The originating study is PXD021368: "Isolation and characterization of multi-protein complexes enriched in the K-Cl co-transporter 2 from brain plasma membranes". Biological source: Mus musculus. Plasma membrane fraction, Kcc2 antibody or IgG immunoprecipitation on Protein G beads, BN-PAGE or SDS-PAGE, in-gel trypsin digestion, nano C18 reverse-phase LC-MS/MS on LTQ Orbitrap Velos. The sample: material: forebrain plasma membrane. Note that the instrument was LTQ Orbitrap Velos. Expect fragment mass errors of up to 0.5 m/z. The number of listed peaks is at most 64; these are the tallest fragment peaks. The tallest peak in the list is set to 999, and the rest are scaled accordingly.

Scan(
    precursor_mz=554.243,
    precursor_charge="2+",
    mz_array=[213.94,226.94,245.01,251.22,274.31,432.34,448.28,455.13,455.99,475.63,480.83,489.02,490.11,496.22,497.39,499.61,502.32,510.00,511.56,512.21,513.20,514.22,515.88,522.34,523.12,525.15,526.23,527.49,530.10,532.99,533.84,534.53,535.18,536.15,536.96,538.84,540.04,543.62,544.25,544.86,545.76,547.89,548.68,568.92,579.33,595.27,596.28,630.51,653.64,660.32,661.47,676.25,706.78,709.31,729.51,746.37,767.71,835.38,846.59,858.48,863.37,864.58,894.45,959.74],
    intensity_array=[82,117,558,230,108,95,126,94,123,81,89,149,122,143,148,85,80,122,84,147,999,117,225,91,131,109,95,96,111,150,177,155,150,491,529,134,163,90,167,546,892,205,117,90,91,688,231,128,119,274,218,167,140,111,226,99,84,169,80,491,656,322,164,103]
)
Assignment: EDQS[+79.9663]LNPPK
Assignment confidence: 65%
Precursor neutral mass: 1106.471 Da
Annotated peaks: {"226.94": "b2-H2O", "245.01": "b2", "432.34": "y7^2", "455.13": "y4", "523.12": "b4-NH3", "540.04": "b4", "544.86": "precursor-H2O^2", "863.37": "y7"}